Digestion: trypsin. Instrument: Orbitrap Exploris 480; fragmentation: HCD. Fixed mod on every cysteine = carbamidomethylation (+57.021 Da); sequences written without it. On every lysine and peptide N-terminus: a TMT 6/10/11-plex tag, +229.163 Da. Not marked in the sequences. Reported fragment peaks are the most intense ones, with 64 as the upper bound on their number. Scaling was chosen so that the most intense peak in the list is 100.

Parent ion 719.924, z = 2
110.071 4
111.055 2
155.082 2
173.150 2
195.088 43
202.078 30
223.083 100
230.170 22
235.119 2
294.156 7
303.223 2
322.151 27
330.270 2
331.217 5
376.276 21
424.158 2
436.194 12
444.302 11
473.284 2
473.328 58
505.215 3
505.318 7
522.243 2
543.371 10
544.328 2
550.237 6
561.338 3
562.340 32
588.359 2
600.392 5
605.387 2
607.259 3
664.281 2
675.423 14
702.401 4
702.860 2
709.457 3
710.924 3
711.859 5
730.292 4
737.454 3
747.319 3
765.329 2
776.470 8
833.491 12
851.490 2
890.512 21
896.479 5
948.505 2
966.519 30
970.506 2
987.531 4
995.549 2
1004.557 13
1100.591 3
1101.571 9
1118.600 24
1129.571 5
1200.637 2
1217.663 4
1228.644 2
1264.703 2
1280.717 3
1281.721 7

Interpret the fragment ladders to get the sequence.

Given a precursor m/z of 719.924 and a charge of 2+, the neutral mass equals 1437.833 Da.

y series from the C-terminal end, starting value H2O + H+ (19.018):
y1 376.276: +357.258 = K(+229.16)
y2 473.328: +97.052 = P
y3 588.359: +115.031 = D
y4 702.401: +114.042 = N
y6 896.479: +194.078 = a gap that fits G + H (order open)
y7 995.549: +99.070 = V
Gap between the last y ion and the whole peptide (MH+): 443.29 = a gap that fits L/I + T, after taking off the terminal +229.16 (order open)

b series read N-terminus first; origin at a proton (1.007):
b1 331.217: +330.210 = T with the terminal +229.16
b2 444.302: +113.085 = L/I
b3 543.371: +99.069 = V
b4 600.392: +57.021 = G
b5 737.454: +137.062 = H
b6 851.490: +114.036 = N
b7 966.519: +115.029 = D
Step from the final b ion to the whole peptide (MH+ - H2O): 454.31 = a gap that fits K(+229.16) + P (order open)

We match the spectrum to TLVGHNDPK, calculated mass 1437.835 Da. Note that the steps do not separate L from I.

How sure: 99%
Ion assignments: 110.07 [imm H], 230.17 [cleaved tag], 294.16 [int(VGH)], 303.22 [a1], 331.22 [b1], 376.28 [y1], 424.16 [int(GHND)], 444.30 [b2], 473.33 [y2], 543.37 [b3], 588.36 [y3], 600.39 [b4], 702.40 [y4], 709.46 [a5], 710.92 [p-H2O 2+], 737.45 [b5], 833.49 [b6-H2O], 851.49 [b6], 896.48 [y6], 948.51 [b7-H2O], 966.52 [b7], 995.55 [y7]